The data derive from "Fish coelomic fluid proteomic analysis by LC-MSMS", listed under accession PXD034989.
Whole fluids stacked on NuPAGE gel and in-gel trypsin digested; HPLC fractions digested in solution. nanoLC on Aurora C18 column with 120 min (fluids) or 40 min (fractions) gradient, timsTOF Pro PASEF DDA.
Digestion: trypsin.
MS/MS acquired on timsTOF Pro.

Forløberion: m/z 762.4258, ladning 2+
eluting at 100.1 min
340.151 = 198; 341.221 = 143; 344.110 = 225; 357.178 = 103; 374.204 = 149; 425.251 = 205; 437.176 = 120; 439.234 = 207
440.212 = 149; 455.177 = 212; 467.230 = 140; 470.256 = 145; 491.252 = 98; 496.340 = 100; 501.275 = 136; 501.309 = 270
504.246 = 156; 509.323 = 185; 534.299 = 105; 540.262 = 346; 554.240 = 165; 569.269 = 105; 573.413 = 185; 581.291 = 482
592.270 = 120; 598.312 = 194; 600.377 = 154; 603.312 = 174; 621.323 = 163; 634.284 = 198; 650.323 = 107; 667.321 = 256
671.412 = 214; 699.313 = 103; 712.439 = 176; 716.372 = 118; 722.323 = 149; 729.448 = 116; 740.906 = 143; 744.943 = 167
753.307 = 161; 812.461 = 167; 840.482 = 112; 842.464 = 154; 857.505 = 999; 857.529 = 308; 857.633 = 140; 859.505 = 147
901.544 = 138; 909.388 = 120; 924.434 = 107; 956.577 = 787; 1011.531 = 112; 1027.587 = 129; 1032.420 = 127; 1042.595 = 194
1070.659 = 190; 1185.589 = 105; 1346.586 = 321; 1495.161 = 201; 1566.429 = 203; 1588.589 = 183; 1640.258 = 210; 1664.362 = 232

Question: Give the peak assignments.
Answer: 857.505 (y7+), 956.577 (y8+), 667.321 (b6+), 455.177 (b4+), 340.151 (b3+), 341.221 (IVQ internal), 729.448 (y6+), 840.482 (y7-NH3+), 924.434 (b8+), 357.178 (VQE internal)

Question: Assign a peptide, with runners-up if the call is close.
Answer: [Gln->pyro-Glu]-QIDDIVQELNLLK (good, 90%)

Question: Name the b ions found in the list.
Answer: b3, b4, b6 and b8.

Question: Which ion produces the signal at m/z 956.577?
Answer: The m/z 956.577 peak is y8+, meaning the last 8 residues (VQELNLLK), charge 1+.